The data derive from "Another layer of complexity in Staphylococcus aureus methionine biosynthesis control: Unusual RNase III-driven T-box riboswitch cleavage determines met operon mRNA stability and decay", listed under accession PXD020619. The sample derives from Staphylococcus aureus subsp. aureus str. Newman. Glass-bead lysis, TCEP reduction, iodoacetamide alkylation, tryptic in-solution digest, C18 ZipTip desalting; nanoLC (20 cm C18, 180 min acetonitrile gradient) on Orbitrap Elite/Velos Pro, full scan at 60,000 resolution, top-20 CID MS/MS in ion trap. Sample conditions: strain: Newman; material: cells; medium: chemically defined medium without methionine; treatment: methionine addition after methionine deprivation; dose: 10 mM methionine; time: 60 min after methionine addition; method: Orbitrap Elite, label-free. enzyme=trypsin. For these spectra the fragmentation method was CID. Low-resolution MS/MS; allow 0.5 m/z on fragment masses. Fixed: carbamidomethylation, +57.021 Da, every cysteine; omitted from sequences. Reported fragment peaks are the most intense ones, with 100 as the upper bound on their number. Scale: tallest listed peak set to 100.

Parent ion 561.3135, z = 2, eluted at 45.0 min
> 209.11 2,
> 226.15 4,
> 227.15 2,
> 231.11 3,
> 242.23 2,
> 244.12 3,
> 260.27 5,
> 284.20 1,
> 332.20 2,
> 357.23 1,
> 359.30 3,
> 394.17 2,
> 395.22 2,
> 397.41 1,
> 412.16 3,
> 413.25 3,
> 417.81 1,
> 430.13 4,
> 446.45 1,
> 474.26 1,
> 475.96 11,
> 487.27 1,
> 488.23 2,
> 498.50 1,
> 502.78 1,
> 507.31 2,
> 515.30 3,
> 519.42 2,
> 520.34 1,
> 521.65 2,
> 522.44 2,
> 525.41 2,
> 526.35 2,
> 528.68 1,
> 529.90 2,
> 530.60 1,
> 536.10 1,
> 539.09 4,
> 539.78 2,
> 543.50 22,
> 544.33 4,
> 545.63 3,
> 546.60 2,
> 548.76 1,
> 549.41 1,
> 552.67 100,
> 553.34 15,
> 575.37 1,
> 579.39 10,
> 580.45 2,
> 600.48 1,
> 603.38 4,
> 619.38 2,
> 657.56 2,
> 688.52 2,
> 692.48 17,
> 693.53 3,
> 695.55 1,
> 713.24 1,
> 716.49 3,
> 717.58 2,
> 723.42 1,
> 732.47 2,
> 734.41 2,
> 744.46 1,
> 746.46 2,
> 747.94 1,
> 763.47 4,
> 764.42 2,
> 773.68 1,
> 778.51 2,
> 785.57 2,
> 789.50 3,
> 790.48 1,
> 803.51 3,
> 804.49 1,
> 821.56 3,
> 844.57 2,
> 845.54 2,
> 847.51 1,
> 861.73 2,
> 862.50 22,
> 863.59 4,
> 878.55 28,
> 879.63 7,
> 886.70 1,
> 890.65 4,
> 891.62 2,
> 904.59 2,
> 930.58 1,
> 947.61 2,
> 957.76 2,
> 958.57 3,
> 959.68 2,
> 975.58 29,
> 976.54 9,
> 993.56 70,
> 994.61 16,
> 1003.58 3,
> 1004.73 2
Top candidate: KDGELGYVLK
Confidence in the match: 0.99
Elemental formula: C51H84N12O16
Intensity explained: 70%
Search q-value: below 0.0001
Protein: Foldase protein PrsA (prsA, A6QI23)
Position in protein: 200-209
Peak labels: 226.15 is b2-H2O, 242.23 is y2-H2O, 244.12 is b2, 260.27 is y2, 359.30 is y3, 412.16 is b4-H2O, 515.30 is a5, 525.41 is b5-H2O, 526.35 is b5-NH3, 543.50 is b5, 544.33 is b5 13C, 552.67 is p-H2O 2+, 579.39 is y5, 580.45 is y5 13C, 692.48 is y6, 693.53 is y6 13C, 763.47 is b7, 764.42 is b7 13C, 803.51 is y7-H2O, 821.56 is y7, 844.57 is b8-H2O, 862.50 is b8, 863.59 is b8 13C, 878.55 is y8, 879.63 is y8 13C, 958.57 is b9-NH3, 959.68 is b9-NH3 13C, 975.58 is b9, 993.56 is y9, 994.61 is y9 13C